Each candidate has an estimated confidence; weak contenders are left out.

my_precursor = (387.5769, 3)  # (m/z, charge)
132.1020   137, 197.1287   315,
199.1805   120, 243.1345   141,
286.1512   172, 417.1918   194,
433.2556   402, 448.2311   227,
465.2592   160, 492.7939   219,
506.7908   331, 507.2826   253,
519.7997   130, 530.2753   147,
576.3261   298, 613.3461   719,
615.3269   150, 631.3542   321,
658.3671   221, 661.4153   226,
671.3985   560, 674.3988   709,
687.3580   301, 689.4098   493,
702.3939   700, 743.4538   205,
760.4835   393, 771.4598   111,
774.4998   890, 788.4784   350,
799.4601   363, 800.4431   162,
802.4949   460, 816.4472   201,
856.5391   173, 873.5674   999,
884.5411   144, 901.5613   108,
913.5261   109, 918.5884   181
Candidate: RYQKLIVQI 99%
Modified residues: none
Molecular formula: C54H93N15O13
Matched intensity: 37%
Backbone bonds with an ion: 6 of 8
From protein: Beta-chimaerin (CHN2, P52757)
Protein positions: 451-459
Taxon: Homo sapiens
Observed mass: 1159.709 Da
Fragment matches:
132.1020   137 y1+, 197.1287   315 ?,
199.1805   120 ?, 243.1345   141 y2-NH3+,
286.1512   172 ?, 417.1918   194 ?,
433.2556   402 ?, 448.2311   227 b3+,
465.2592   160 ?, 492.7939   219 ?,
506.7908   331 ?, 507.2826   253 ?,
519.7997   130 ?, 530.2753   147 ?,
576.3261   298 b4+, 613.3461   719 ?,
615.3269   150 ?, 631.3542   321 ?,
658.3671   221 ?, 661.4153   226 a5+,
671.3985   560 b5-H2O+, 674.3988   709 ?,
687.3580   301 ?, 689.4098   493 b5+,
702.3939   700 ?, 743.4538   205 ?,
760.4835   393 ?, 771.4598   111 ?,
774.4998   890 a6+, 788.4784   350 ?,
799.4601   363 ?, 800.4431   162 ?,
802.4949   460 b6+, 816.4472   201 ?,
856.5391   173 ?, 873.5674   999 a7+,
884.5411   144 b7-NH3+, 901.5613   108 b7+,
913.5261   109 ?, 918.5884   181 ?

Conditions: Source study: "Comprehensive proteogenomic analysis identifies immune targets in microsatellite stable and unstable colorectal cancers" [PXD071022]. The material is from Homo sapiens. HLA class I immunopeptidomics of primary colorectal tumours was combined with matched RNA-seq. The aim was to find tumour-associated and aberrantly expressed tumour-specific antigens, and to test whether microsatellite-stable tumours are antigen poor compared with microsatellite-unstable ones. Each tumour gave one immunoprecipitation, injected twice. Sample conditions: material: primary tumor tissue (large intestine); clinical group: colorectal adenocarcinoma; extract: HLA class I peptides (W6/32 immunoprecipitation). The analysis was done without digesting the sample with a protease. Analysis was carried out on Orbitrap Ascend.